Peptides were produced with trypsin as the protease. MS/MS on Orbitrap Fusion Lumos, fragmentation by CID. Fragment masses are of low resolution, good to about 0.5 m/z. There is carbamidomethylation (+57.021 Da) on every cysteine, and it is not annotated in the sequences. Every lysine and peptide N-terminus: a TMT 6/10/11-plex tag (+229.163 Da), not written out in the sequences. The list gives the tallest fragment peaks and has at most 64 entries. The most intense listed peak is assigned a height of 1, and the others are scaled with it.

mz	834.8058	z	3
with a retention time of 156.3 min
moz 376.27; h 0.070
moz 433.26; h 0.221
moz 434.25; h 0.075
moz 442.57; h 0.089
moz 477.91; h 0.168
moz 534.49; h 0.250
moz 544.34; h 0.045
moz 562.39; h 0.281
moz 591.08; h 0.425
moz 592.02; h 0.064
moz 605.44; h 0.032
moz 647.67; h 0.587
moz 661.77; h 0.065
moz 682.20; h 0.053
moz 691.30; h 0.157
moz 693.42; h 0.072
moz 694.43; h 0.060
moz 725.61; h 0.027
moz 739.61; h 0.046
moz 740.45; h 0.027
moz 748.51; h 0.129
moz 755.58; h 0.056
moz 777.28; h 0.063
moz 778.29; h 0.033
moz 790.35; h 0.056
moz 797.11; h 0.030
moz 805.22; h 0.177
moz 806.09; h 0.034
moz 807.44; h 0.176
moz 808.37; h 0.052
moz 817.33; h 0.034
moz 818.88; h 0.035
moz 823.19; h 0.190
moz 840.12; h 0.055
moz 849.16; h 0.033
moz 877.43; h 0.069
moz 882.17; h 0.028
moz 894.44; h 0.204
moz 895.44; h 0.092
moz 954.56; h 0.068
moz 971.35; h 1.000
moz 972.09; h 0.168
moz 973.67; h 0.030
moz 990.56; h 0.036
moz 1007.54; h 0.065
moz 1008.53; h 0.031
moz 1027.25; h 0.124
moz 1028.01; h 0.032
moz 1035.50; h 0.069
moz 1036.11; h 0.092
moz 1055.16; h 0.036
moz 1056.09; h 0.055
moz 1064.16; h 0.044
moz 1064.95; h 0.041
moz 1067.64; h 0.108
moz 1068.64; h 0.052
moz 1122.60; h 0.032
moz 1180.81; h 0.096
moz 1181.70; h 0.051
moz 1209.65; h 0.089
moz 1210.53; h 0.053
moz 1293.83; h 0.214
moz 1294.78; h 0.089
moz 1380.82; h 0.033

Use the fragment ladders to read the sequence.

Precursor m/z = 834.8058, charge = 3+, neutral mass = 2501.396 Da.

y series, read from the C-terminus, starting from water plus a proton (19.018):
y1 376.27: +357.25 = K(+229.16)
y2 433.26: +56.99 = G
y3 562.39: +129.13 = E
y4 693.42: +131.03 = M
y5 807.44: +114.02 = N
y6 894.44: +87.00 = S
y7 1007.54: +113.10 = L/I
y8 1122.60: +115.06 = D
y9 1209.65: +87.05 = S
From the end of the y ladder to the whole peptide (MH+): 1292.75 = a gap of unknown composition

b ladder, read from the N-terminal end, beginning with a proton (1.007):
b? 755.58: +754.57 = a gap of unknown composition
b? 954.56: +198.98 = a gap (could be A + Q, in either order)
b? 1067.64: +113.08 = L/I
b? 1180.81: +113.17 = L/I
b? 1293.83: +113.02 = L/I
b? 1380.82: +86.99 = S

These steps get as far as [gap 754.57][gap 198.98]LLLSDLSNMEGK, leaving the gaps open. Read L as L or I.

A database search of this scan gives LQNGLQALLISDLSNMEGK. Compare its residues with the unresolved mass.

Gap 754.57 -> [TMT6plex]-LQNGL (754.454)
Gap 198.98 -> QA (199.096)
Whole peptide: calculated 2501.393 Da, measured 2501.396.

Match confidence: confident, 99%
Fragment annotation:
| m/z | ion |
|---|---|
| 971.35 | b(16)++ |
| 647.67 | b(10)++ |
| 591.08 | b(9)++ |
| 562.39 | y(3)+ |
| 534.49 | b(8)++ |
| 433.26 | y(2)+ |
| 1293.83 | b(10)+ |
| 894.44 | y(6)+ |
| 805.22 | b(13)++ |
| 807.44 | y(5)+ |
| 477.91 | b(7)++ |
| 691.30 | b(11)++ |
| 748.51 | b(12)++ |
| 1067.64 | b(8)+ |
| 1180.81 | b(9)+ |
| 895.44 | y(6)+ 13C |
| 442.57 | b(6)++ |
| 1294.78 | b(10)+ 13C |
| 1209.65 | y(9)+ |
| 434.25 | y(2)+ 13C |
| 693.42 | y(4)+ |
| 376.27 | y(1)+ |
| 877.43 | y(6)-NH3+ |
| 954.56 | b(7)+ |
| 661.77 | y(10)++ |
| 1007.54 | y(7)+ |
| 755.58 | b(5)+ |
| 1210.53 | y(9)+ 13C |
| 808.37 | y(5)+ 13C |
| 1068.64 | b(8)+ 13C |
| 1181.70 | b(9)+ 13C |
| 544.34 | y(3)-H2O+ |
| 1064.16 | b(18)++ |
| 990.56 | y(7)-NH3+ |
| 1055.16 | b(18)-H2O++ |
| 1380.82 | b(11)+ |
| 605.44 | y(9)++ |
| 1122.60 | y(8)+ |
| 1008.53 | y(7)+ 13C |